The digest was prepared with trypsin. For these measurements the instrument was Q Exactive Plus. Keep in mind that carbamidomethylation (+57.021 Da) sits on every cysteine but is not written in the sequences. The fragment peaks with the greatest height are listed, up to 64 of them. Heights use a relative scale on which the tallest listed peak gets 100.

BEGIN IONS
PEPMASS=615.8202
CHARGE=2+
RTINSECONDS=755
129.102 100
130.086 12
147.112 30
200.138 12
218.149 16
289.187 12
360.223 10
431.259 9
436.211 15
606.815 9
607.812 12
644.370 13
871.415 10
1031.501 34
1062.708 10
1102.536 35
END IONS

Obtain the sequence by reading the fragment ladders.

The 2+ precursor at m/z 615.8202 corresponds to a neutral mass of 1229.626 Da.

y series, reading in from the C-terminus, initial value water plus a proton (19.018):
y1 147.112: +128.094 = K
y2 218.149: +71.037 = A
y3 289.187: +71.038 = A
y4 360.223: +71.036 = A
y5 431.259: +71.036 = A
y 644.370: +213.111 = maybe G + R, or N + V; order not shown
y 1031.501: +387.131 = residues left unassigned
y 1102.536: +71.035 = A
Gap from the last y ion to MH+: 128.10 = K

From the N-terminus, the b series, with one proton (1.007) as its origin:
b2 200.138: +199.131 = maybe A + K; order not shown
b 871.415: +671.277 = residues left unassigned

What the steps support is KA[gap 387.131][gap 213.111]AAAAK; they leave the rest open.

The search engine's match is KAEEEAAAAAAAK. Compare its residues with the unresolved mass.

387.131 Da is EEE, whose residues add up to 387.128.
213.111 Da is AAA, whose residues add up to 213.111.
Whole peptide: calculated 1229.625 Da, measured 1229.626.

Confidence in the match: 99%
Identified fragments: {"147.112": "y1", "218.149": "y2", "289.187": "y3", "360.223": "y4", "431.259": "y5", "644.370": "y8", "1031.501": "y11", "1102.536": "y12", "200.138": "b2", "871.415": "b9", "436.211": "b9 2+", "129.102": "y1-H2O", "130.086": "y1-NH3", "606.815": "parent-H2O 2+"}